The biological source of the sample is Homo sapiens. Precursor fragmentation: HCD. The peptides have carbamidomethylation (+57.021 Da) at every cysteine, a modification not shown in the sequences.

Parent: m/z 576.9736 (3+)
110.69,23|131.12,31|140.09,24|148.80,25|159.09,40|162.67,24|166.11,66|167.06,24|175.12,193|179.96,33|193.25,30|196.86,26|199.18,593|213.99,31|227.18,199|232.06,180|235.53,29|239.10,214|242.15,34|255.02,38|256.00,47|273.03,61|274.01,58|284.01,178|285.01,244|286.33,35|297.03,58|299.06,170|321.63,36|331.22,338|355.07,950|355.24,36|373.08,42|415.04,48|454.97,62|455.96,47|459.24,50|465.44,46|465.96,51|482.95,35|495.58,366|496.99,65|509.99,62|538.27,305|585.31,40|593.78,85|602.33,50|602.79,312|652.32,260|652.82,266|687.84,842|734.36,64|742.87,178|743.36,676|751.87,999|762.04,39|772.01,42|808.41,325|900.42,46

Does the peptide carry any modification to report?
The answer is no.

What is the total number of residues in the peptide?
15 amino acid residues.

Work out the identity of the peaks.
175.12 y1 +R; 331.22 y2 +R; 166.11 y2²⁺; 602.33 y5 +GVD; 459.24 y7²⁺ +WE; 538.27 y9²⁺ +SA; 602.79 y10²⁺ +E; 652.32 y11²⁺ +V; 687.84 y12²⁺ +A; 751.87 y13²⁺ +Q; 808.41 y14²⁺ +L; 227.18 b2 +IL; 355.24 b3 +Q; 585.31 y5-NH3; 593.78 y10-H2O²⁺; 742.87 y13-H2O²⁺; 743.36 y13-NH3²⁺; 199.18 a2; 242.15 int. LQ; 159.09 imm(W); 652.82 y11²⁺+i

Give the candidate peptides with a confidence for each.
ILQAVESAWEGVDRR
Confidence: 99%

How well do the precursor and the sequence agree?
Taking 576.9724 as the calculated m/z, the error equals +2.0 ppm.

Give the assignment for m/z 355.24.
What appears at m/z 355.24 is b3, namely the first 3 residues (ILQ), charge 1+.